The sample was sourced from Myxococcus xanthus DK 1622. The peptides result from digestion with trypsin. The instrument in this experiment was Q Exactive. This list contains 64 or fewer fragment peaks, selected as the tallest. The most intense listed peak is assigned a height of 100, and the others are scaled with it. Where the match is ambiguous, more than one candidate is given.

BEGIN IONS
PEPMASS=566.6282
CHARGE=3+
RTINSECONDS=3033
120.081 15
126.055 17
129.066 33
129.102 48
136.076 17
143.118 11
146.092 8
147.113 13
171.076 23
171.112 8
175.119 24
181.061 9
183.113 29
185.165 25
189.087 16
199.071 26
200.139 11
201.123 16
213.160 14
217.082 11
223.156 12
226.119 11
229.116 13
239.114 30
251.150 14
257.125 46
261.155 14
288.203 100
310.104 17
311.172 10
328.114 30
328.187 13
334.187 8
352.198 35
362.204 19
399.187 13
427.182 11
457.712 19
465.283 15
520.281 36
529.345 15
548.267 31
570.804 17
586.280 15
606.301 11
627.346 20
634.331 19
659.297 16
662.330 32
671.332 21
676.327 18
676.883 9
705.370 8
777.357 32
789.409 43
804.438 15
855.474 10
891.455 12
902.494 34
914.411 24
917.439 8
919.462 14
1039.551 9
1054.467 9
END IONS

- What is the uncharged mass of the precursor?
  M = (m/z − 1.00728) × 3 = 1696.863 Da.

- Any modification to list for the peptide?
  Negative.

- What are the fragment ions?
  y1 147.113
y2 261.155
y3 362.204
y5 548.267
y6 676.327
y7 789.409
y8 902.494
y9 1039.551
y9^2+ 520.281
y10^2+ 570.804
y11^2+ 627.346
y12^2+ 676.883
b2 217.082
y1-18 129.102
y6-17 659.297
b2-18 199.071
b3-18 328.114
b4-18 427.182
b8-18 891.455
a2 189.087
int LTH-18 334.187
int LTH 352.198
int LTHI 465.283

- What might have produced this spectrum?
  #1 ESEVLTHIIQGETNK - confident

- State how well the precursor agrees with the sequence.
  -0.2 ppm, based on a calculated m/z of 566.6283.

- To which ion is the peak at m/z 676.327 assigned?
  The peak at m/z 676.327 comes from y6, that is, the last 6 residues (QGETNK), charge 1+.